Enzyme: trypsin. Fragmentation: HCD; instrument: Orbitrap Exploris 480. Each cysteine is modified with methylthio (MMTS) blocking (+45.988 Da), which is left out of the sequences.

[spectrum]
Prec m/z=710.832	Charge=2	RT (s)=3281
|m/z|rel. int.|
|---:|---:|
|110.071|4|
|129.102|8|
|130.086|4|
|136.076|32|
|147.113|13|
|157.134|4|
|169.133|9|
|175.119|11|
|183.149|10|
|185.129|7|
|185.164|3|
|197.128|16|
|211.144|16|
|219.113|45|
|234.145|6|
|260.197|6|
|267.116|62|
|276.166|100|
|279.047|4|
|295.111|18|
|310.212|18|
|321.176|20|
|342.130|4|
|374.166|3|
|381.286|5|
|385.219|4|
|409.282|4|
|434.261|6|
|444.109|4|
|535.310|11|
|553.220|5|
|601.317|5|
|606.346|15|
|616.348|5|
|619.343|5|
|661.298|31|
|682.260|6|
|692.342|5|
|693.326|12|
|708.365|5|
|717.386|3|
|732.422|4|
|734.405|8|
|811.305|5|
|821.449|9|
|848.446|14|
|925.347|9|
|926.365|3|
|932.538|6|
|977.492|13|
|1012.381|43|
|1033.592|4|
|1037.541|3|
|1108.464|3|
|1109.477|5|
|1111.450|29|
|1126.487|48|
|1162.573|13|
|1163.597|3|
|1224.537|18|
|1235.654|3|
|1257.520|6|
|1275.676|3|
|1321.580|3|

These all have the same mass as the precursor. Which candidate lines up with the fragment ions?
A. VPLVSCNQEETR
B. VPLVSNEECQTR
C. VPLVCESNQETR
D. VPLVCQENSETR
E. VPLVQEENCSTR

B; VPLVSNEECQTR.

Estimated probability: 99%
Peak labels: y1 at 175.12, y2 at 276.17, y4 at 553.22, y5 at 682.26, y6 at 811.31, y7 at 925.35, y8 at 1012.38, y9 at 1111.45, y10 at 1224.54, y11 at 1321.58, y11^2+ at 661.30, b2 at 197.13, b3 at 310.21, b4 at 409.28, a2 at 169.13, a4 at 381.29
Probable co-eluting peptide: YMCENQATISSK/2 at m/z 710.80, with y1 at 147.11, y2 at 234.15, b2 at 295.11, y3 at 321.18, y4 at 434.26, b3 at 444.11, y5 at 535.31, y6 at 606.35, y7 at 734.41, y8 at 848.45, y9 at 977.49, y10 at 1126.49, y11 at 1257.52